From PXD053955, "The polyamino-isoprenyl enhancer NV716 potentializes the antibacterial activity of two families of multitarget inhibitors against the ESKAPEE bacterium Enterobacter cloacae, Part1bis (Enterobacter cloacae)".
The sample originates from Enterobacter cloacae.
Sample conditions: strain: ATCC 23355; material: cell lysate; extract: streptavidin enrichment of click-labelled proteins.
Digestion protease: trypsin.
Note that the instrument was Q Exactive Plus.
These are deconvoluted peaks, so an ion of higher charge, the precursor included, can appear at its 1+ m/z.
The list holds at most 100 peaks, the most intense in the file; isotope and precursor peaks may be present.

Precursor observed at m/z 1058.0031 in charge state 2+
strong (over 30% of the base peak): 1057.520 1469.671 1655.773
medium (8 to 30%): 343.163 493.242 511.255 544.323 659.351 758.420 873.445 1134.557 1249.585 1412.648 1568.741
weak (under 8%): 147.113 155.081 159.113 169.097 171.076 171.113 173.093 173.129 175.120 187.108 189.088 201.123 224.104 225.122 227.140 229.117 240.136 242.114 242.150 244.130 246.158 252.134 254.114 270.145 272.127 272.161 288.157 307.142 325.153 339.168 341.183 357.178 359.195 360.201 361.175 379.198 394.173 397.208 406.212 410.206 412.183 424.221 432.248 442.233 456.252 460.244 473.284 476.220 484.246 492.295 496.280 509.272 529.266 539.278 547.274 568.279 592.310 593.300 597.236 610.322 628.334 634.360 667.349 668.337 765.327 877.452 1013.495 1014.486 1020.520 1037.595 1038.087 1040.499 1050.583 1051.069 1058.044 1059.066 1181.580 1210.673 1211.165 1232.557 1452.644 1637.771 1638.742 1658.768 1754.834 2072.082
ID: ATSTVSVGYDNFDVDALNAR
ID confidence: confident
Molecular formula: C90H139N25O34
Calculated monoisotopic mass: 2113.9916 Da
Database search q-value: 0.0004
Order not shown by the fragments: A1-T2, S3-T4
Fragment ions: 155.08 b2-H2O; 159.11 int. VS-CO; 169.10 int. VS-H2O; 171.08 int. TS-H2O; 173.09 b2; 173.13 int. TV-CO; 175.12 y1; 187.11 int. VS; 189.09 int. TS; 201.12 int. TV; 242.11 b3-H2O; 244.13 int. SVG; 246.16 y2; 270.15 int. STV-H2O; 288.16 int. STV; 343.16 b4-H2O; 360.20 y3; 361.18 b4; 432.25 a5; 442.23 b5-H2O; 460.24 b5; 473.28 y4; 476.22 int. NFDV; 529.27 b6-H2O; 544.32 y5; 547.27 b6; 628.33 b7-H2O; 659.35 y6; 758.42 y7; 873.45 y8; 1020.52 y9; 1134.56 y10; 1232.56 y11-NH3; 1249.59 y11; 1412.65 y12; 1452.64 y13-NH3; 1469.67 y13; 1568.74 y14; 1637.77 y15-H2O; 1638.74 y15-NH3; 1655.77 y15; 1754.83 y16